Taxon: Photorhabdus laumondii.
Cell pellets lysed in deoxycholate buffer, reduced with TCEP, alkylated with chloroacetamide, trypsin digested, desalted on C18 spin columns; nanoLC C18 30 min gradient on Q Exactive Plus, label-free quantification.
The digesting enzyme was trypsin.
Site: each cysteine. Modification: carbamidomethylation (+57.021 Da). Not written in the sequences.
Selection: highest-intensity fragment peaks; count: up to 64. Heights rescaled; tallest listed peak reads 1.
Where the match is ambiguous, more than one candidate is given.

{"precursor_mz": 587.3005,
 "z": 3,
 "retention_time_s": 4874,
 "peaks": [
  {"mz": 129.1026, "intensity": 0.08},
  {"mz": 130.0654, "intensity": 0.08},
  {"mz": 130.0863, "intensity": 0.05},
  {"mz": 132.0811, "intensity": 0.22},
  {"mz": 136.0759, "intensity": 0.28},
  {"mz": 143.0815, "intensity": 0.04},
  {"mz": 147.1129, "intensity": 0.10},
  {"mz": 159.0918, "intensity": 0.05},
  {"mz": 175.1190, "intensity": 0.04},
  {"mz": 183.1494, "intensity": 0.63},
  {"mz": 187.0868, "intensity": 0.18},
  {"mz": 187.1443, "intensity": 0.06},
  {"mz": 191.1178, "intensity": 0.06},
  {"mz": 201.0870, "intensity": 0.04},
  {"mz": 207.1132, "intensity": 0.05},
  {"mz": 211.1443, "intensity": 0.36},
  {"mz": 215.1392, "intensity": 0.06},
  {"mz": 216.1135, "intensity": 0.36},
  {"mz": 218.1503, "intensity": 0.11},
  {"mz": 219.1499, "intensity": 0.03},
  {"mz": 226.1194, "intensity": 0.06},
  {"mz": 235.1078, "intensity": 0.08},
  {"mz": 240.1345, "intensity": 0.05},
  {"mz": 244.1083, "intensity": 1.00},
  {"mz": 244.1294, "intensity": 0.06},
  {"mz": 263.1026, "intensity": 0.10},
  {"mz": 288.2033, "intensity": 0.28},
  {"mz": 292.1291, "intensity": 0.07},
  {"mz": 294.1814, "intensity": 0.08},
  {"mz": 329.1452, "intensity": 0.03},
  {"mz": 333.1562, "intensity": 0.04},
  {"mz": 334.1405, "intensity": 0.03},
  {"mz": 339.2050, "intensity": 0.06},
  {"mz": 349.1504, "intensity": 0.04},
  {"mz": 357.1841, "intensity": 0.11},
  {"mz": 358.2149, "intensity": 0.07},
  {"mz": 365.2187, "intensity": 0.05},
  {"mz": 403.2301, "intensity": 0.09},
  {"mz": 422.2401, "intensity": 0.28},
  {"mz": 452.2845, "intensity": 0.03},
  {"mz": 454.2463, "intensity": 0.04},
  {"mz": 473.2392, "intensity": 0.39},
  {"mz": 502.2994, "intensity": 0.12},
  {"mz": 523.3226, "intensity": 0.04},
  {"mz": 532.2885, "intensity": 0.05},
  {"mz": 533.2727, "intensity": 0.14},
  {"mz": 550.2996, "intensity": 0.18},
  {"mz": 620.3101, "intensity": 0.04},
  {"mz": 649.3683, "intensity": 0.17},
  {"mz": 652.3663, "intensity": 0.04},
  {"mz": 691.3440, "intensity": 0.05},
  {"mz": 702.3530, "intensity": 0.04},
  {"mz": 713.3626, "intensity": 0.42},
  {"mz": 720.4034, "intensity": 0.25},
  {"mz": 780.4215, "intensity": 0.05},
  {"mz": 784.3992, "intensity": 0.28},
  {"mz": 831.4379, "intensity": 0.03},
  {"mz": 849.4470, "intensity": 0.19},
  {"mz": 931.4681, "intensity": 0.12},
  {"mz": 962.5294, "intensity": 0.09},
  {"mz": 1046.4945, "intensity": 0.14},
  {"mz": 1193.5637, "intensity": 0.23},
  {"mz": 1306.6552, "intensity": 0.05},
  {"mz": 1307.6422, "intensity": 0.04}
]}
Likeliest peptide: GWLPIFDFAYQGFAK
Conf.: high
Mods: none
Formula: C89H118N18O20
Calculated monoisotopic mass: 1758.8770 Da
Precursor mass error: +1.5 ppm
Matched intensity: 69%
Bond coverage: 13 of 14
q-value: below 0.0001
Organism: Photorhabdus laumondii
Measured neutral mass: 1758.880 Da
Fragment annotation: y1-H2O 129.1026, y1-NH3 130.0863, Imm-Y 136.0759, y1 147.1129, Imm-W 159.0918, int(LP-CO) 183.1494, int(AY-CO) 207.1132, int(LP) 211.1443, a2 216.1135, y2 218.1503, y2 isotope 219.1499, int(AY) 235.1078, b2 244.1083, int(FD) 263.1026, int(YQ) 292.1291, int(QGF) 333.1562, int(DFA) 334.1405, int(YQG) 349.1504, int(PIF) 358.2149, y3 365.2187, y4 422.2401, b4 454.2463, int(PIFD) 473.2392, y5-NH3 533.2727, y5 550.2996, int(PIFDF) 620.3101, int(PIFDFA) 691.3440, y12 2+ 702.3530, y6 713.3626, y7 784.3992, y8 931.4681, y9 1046.4945, y10 1193.5637, y11 1306.6552, y11 isotope 1307.6422
Likely interfering peptide: AATILAEQLEAFVDLR [z=3] - b2 143.0815, y1 175.1190, b3 244.1294, y2 288.2033, y3 403.2301, y4 502.2994, y5 649.3683, y6 720.4034, y7 849.4470, y8 962.5294